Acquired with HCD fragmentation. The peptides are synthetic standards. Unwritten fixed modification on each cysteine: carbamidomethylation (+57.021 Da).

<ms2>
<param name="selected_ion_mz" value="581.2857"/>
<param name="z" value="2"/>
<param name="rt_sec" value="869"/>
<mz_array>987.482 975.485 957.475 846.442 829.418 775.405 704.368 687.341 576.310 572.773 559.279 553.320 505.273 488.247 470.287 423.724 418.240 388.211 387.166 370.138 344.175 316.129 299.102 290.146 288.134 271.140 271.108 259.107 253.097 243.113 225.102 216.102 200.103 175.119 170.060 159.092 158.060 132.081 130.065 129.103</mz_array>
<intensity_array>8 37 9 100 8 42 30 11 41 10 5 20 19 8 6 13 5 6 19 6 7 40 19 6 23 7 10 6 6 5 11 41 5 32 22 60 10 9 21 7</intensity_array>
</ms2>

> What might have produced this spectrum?
WEAAQASKDR, probability 99%

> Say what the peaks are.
{"159.092": "imm(W)", "175.119": "y1", "200.103": "int. AQ", "271.140": "int. AAQ", "288.134": "a2", "290.146": "y2", "316.129": "b2", "344.175": "y6-NH3++", "387.166": "b3", "388.211": "y7++", "418.240": "y3", "423.724": "y8++", "488.247": "y9++", "505.273": "y4", "559.279": "y5-NH3", "572.773": "p-NH3++", "576.310": "y5", "687.341": "y6-NH3", "704.368": "y6", "775.405": "y7", "829.418": "y8-NH3", "846.442": "y8", "957.475": "y9-H2O", "975.485": "y9"}

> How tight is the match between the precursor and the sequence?
With a calculated m/z of 581.2860, the error comes to -0.5 ppm.

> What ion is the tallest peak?
The signal at m/z 846.442 corresponds to y8, namely the last 8 residues (AAQASKDR), charge 1+.